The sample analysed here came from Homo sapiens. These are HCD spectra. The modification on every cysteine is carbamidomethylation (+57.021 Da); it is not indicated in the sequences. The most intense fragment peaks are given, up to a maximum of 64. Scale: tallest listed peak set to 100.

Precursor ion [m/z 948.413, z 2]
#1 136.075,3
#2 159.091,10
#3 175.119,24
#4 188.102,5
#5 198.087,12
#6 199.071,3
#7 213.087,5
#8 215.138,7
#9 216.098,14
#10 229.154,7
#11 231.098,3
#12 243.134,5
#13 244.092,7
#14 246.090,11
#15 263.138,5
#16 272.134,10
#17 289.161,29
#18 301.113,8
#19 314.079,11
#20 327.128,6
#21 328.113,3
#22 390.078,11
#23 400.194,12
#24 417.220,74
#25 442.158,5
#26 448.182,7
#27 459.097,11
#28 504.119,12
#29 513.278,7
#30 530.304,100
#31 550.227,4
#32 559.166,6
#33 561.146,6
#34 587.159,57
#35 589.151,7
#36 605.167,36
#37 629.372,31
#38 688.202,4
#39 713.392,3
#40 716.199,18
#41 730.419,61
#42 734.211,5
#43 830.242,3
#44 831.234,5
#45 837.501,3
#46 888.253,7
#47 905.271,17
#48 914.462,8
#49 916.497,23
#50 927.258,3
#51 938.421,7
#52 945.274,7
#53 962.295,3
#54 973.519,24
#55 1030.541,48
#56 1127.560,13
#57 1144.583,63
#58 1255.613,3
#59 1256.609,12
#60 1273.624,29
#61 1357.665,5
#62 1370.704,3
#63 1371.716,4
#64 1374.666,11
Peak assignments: 175.119 y1 +R; 289.161 y2 +N; 417.220 y3 +Q; 530.304 y4 +I; 629.372 y5 +V; 730.419 y6 +T; 916.497 y7 +W; 973.519 y8 +G; 1030.541 y9 +G; 1144.583 y10 +N; 1273.624 y11 +E; 1374.666 y12 +T; 272.134 y2-NH3; 400.194 y3-NH3; 513.278 y4-NH3; 713.392 y6-NH3; 1127.560 y10-NH3; 1255.613 y11-H2O; 1256.609 y11-NH3; 504.119 b4-NH3; 605.167 b5-NH3; 734.211 b6-NH3; 905.271 b8-NH3; 962.295 b9-NH3; 188.102 internal-NT-CO; 198.087 internal-NT-H2O; 213.087 internal-TE-H2O; 216.098 internal-NT; 231.098 internal-TE; 244.092 internal-EN; 246.090 internal-MN; 301.113 internal-ENG; 159.091 immonium W
Assignment: CDMNTENGGWTVIQNR with an M+1 precursor
Confidence: probable
Other candidates: none in contention
Chemical formula: C76H119N25O28S2
Explained intensity: 75%
Bonds covered: 12 of 15
Protein: Fibrinogen beta chain (FGB, P02675)
Position in protein: 270-285
Taxon: Homo sapiens